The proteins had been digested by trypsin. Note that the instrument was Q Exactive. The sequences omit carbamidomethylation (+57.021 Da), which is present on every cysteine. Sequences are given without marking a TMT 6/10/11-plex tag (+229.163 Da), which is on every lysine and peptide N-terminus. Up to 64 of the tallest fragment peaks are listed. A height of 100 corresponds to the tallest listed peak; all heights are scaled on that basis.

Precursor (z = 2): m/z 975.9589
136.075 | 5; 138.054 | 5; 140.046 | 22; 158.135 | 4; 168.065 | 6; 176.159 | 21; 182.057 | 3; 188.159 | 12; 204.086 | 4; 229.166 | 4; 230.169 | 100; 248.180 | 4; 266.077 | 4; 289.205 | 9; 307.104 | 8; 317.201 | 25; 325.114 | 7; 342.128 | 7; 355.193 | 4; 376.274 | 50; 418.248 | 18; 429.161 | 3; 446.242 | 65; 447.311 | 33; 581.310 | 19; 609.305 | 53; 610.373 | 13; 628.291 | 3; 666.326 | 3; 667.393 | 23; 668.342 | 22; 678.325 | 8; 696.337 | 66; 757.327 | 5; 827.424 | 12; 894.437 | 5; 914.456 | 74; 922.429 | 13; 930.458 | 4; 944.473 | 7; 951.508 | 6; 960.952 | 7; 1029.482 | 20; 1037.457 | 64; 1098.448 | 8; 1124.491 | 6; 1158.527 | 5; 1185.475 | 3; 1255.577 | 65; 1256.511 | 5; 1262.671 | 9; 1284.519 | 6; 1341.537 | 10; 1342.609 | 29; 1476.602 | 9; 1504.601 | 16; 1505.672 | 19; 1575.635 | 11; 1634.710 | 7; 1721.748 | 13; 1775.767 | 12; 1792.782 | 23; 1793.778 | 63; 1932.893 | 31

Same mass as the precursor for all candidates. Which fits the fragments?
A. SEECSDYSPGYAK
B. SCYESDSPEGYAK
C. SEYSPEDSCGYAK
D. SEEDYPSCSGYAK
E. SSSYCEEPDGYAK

C, which is SEYSPEDSCGYAK. The b and y ion matches total 12 for A, 10 for B, 24 for C, 14 for D and 10 for E.

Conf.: firm
Peak labels: Y immonium = 136.075, whole tag = 230.169, a(1) = 289.205, b(1) = 317.201, int. PED = 342.128, y(1) = 376.274, a(2) = 418.248, int. SPED = 429.161, b(2) = 446.242, y(2) = 447.311, a(3) = 581.310, b(3) = 609.305, y(3) = 610.373, y(9) 2+ = 628.291, y(4) = 667.393, a(4) = 668.342, b(4)-H2O = 678.325, b(4) = 696.337, y(5) = 827.424, a(6) = 894.437, y(6) = 914.456, b(6) = 922.429, y(7) = 1029.482, b(7) = 1037.457, b(8) = 1124.491, y(8) = 1158.527, y(9) = 1255.577, b(9) = 1284.519, b(10) = 1341.537, y(10) = 1342.609, a(11) = 1476.602, b(11) = 1504.601, y(11) = 1505.672, b(12) = 1575.635, y(12) = 1634.710